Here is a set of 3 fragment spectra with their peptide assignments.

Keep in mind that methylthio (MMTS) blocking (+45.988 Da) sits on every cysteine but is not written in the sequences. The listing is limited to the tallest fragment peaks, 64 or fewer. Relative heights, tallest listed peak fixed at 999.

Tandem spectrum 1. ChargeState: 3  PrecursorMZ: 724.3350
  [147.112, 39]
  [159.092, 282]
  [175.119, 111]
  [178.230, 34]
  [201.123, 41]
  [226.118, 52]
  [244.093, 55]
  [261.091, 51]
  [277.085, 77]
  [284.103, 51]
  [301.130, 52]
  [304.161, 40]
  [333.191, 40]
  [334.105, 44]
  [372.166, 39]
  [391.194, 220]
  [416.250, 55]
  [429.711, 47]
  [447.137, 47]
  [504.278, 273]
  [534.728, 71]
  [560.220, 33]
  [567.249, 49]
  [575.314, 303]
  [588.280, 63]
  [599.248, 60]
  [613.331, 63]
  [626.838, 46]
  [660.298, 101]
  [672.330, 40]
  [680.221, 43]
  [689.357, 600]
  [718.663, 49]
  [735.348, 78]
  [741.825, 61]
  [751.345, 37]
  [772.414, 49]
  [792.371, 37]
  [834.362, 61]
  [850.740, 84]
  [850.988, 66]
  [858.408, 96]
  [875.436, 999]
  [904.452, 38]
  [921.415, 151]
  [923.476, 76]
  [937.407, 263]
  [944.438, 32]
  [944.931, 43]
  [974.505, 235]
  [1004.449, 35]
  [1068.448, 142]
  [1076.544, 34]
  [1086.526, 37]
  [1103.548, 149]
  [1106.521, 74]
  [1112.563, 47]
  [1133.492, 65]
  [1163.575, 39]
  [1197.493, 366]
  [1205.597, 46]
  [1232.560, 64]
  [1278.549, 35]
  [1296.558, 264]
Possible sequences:
- KAEQMFGEM(+15.99)EVWNAISER 0.98
Elemental formula: C93H143N25O31S2
Source protein: Pre-mRNA-processing factor 40 homolog A (Prpf40a, Q9R1C7)
Observed mass: 2169.983 Da
Interpreted peaks:
  [147.112, 39] unassigned
  [159.092, 282] imm. W
  [175.119, 111] y1
  [178.230, 34] unassigned
  [201.123, 41] internal-IS
  [226.118, 52] unassigned
  [244.093, 55] unassigned
  [261.091, 51] unassigned
  [277.085, 77] internal-EM(+15.99)
  [284.103, 51] unassigned
  [301.130, 52] internal-WN
  [304.161, 40] y2
  [333.191, 40] unassigned
  [334.105, 44] internal-GEM(+15.99)
  [372.166, 39] internal-WNA
  [391.194, 220] y3
  [416.250, 55] unassigned
  [429.711, 47] y7-NH3^2
  [447.137, 47] unassigned
  [504.278, 273] y4
  [534.728, 71] b9^2
  [560.220, 33] unassigned
  [567.249, 49] unassigned
  [575.314, 303] y5
  [588.280, 63] b5
  [599.248, 60] b10^2
  [613.331, 63] unassigned
  [626.838, 46] unassigned
  [660.298, 101] unassigned
  [672.330, 40] y6-NH3
  [680.221, 43] unassigned
  [689.357, 600] y6
  [718.663, 49] parent-NH3^3
  [735.348, 78] b6
  [741.825, 61] b12^2
  [751.345, 37] unassigned
  [772.414, 49] unassigned
  [792.371, 37] b7
  [834.362, 61] b14^2
  [850.740, 84] unassigned
  [850.988, 66] unassigned
  [858.408, 96] y7-NH3
  [875.436, 999] y7
  [904.452, 38] unassigned
  [921.415, 151] b8
  [923.476, 76] unassigned
  [937.407, 263] unassigned
  [944.438, 32] unassigned
  [944.931, 43] unassigned
  [974.505, 235] y8
  [1004.449, 35] b9-CH4SO
  [1068.448, 142] b9
  [1076.544, 34] unassigned
  [1086.526, 37] y9-NH3
  [1103.548, 149] y9
  [1106.521, 74] unassigned
  [1112.563, 47] unassigned
  [1133.492, 65] b10-CH4SO
  [1163.575, 39] unassigned
  [1197.493, 366] b10
  [1205.597, 46] unassigned
  [1232.560, 64] b11-CH4SO
  [1278.549, 35] b11-H2O
  [1296.558, 264] b11

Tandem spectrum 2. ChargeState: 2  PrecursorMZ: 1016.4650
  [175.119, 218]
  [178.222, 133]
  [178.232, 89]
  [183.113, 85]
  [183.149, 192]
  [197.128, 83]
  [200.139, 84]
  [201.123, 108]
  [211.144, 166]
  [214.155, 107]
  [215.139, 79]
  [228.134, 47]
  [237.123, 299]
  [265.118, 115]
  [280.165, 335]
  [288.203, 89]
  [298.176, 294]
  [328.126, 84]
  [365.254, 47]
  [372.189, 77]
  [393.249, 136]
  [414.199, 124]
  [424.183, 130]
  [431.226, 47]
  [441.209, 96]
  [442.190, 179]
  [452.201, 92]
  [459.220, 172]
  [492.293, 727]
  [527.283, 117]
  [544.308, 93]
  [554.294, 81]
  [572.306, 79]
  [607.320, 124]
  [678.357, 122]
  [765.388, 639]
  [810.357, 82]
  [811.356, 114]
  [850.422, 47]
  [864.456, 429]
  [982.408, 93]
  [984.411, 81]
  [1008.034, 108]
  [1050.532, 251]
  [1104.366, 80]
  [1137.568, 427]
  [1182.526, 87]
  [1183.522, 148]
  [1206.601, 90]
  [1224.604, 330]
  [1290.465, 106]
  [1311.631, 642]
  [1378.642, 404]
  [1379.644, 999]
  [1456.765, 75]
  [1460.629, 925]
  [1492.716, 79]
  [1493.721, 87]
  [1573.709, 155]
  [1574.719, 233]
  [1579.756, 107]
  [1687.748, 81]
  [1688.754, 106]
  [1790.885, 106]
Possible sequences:
- LSGSNLCSSSWVSADGFLR 0.99
Elemental formula: C86H134N24O29S2
Source protein: Pre-mRNA-processing factor 40 homolog A (Prpf40a, Q9R1C7)
Observed mass: 2030.915 Da
Interpreted peaks:
  [175.119, 218] y1
  [178.222, 133] unassigned
  [178.232, 89] unassigned
  [183.113, 85] b2-H2O
  [183.149, 192] unassigned
  [197.128, 83] unassigned
  [200.139, 84] internal-NL-CO
  [201.123, 108] b2
  [211.144, 166] unassigned
  [214.155, 107] unassigned
  [215.139, 79] unassigned
  [228.134, 47] internal-NL
  [237.123, 299] unassigned
  [265.118, 115] unassigned
  [280.165, 335] unassigned
  [288.203, 89] y2
  [298.176, 294] unassigned
  [328.126, 84] unassigned
  [365.254, 47] unassigned
  [372.189, 77] internal-GSNL
  [393.249, 136] unassigned
  [414.199, 124] unassigned
  [424.183, 130] unassigned
  [431.226, 47] a5
  [441.209, 96] b5-H2O
  [442.190, 179] b5-NH3
  [452.201, 92] unassigned
  [459.220, 172] b5
  [492.293, 727] y4
  [527.283, 117] unassigned
  [544.308, 93] a6
  [554.294, 81] b6-H2O
  [572.306, 79] b6
  [607.320, 124] y5
  [678.357, 122] y6
  [765.388, 639] y7
  [810.357, 82] unassigned
  [811.356, 114] unassigned
  [850.422, 47] unassigned
  [864.456, 429] y8
  [982.408, 93] unassigned
  [984.411, 81] unassigned
  [1008.034, 108] unassigned
  [1050.532, 251] y9
  [1104.366, 80] unassigned
  [1137.568, 427] y10
  [1182.526, 87] unassigned
  [1183.522, 148] unassigned
  [1206.601, 90] unassigned
  [1224.604, 330] y11
  [1290.465, 106] unassigned
  [1311.631, 642] y12
  [1378.642, 404] unassigned
  [1379.644, 999] unassigned
  [1456.765, 75] unassigned
  [1460.629, 925] y13
  [1492.716, 79] unassigned
  [1493.721, 87] unassigned
  [1573.709, 155] y14
  [1574.719, 233] y14 M+1
  [1579.756, 107] unassigned
  [1687.748, 81] y15
  [1688.754, 106] y15 M+1
  [1790.885, 106] unassigned

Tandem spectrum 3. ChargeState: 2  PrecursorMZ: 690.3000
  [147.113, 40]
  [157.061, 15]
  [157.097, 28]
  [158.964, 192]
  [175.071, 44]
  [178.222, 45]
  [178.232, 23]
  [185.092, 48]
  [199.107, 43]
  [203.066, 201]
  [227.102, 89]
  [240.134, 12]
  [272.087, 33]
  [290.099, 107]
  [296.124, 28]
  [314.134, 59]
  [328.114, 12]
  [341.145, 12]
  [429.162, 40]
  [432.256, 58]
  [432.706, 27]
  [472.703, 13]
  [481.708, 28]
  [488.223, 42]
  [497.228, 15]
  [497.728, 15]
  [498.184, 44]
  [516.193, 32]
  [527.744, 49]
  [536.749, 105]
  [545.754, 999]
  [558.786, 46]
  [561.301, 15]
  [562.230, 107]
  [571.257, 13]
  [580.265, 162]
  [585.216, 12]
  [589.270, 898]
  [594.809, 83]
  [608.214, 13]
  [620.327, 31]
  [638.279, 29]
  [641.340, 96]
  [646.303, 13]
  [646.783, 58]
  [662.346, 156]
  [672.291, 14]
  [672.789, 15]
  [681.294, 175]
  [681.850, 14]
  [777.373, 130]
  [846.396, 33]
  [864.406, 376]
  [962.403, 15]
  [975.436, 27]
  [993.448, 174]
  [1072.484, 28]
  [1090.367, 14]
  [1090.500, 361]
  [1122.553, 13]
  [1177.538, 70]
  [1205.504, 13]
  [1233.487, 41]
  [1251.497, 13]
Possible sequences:
- SDSPESDTEREK 0.99
Elemental formula: C53H86N16O27
Source protein: Pre-mRNA-processing factor 40 homolog A (Prpf40a, Q9R1C7)
Observed mass: 1378.585 Da
Interpreted peaks:
  [147.113, 40] y1
  [157.061, 15] unassigned
  [157.097, 28] internal-SP-CO
  [158.964, 192] unassigned
  [175.071, 44] a2
  [178.222, 45] unassigned
  [178.232, 23] unassigned
  [185.092, 48] internal-SP
  [199.107, 43] internal-PE-CO
  [203.066, 201] b2
  [227.102, 89] internal-PE
  [240.134, 12] unassigned
  [272.087, 33] b3-H2O
  [290.099, 107] b3
  [296.124, 28] internal-SPE-H2O
  [314.134, 59] internal-SPE
  [328.114, 12] unassigned
  [341.145, 12] unassigned
  [429.162, 40] internal-DSPE
  [432.256, 58] y3
  [432.706, 27] y7^2
  [472.703, 13] unassigned
  [481.708, 28] unassigned
  [488.223, 42] y8-H2O^2
  [497.228, 15] y8^2
  [497.728, 15] y8^2 M+1
  [498.184, 44] b5-H2O
  [516.193, 32] b5
  [527.744, 49] unassigned
  [536.749, 105] y9-H2O^2
  [545.754, 999] y9^2
  [558.786, 46] unassigned
  [561.301, 15] y4
  [562.230, 107] unassigned
  [571.257, 13] unassigned
  [580.265, 162] y10-H2O^2
  [585.216, 12] b6-H2O
  [589.270, 898] y10^2
  [594.809, 83] unassigned
  [608.214, 13] unassigned
  [620.327, 31] unassigned
  [638.279, 29] unassigned
  [641.340, 96] unassigned
  [646.303, 13] unassigned
  [646.783, 58] y11^2
  [662.346, 156] y5
  [672.291, 14] unassigned
  [672.789, 15] unassigned
  [681.294, 175] parent-H2O^2
  [681.850, 14] unassigned
  [777.373, 130] y6
  [846.396, 33] y7-H2O
  [864.406, 376] y7
  [962.403, 15] unassigned
  [975.436, 27] y8-H2O
  [993.448, 174] y8
  [1072.484, 28] y9-H2O
  [1090.367, 14] unassigned
  [1090.500, 361] y9
  [1122.553, 13] unassigned
  [1177.538, 70] y10
  [1205.504, 13] unassigned
  [1233.487, 41] b11
  [1251.497, 13] unassigned

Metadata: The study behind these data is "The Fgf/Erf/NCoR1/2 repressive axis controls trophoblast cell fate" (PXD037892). The origin of the sample is Mus musculus. Sample details: strain: TSGFP trophoblast stem cell line; material: trophoblast stem cells; genotype: Tbl1x-3xFlag overexpression; treatment: PD0325901; dose: 3 µM; extract: anti-FLAG co-immunoprecipitation of nuclear extract, on-bead digest; method: Orbitrap Fusion Lumos. Proteolytic enzyme: trypsin. Which fragmentation method? HCD.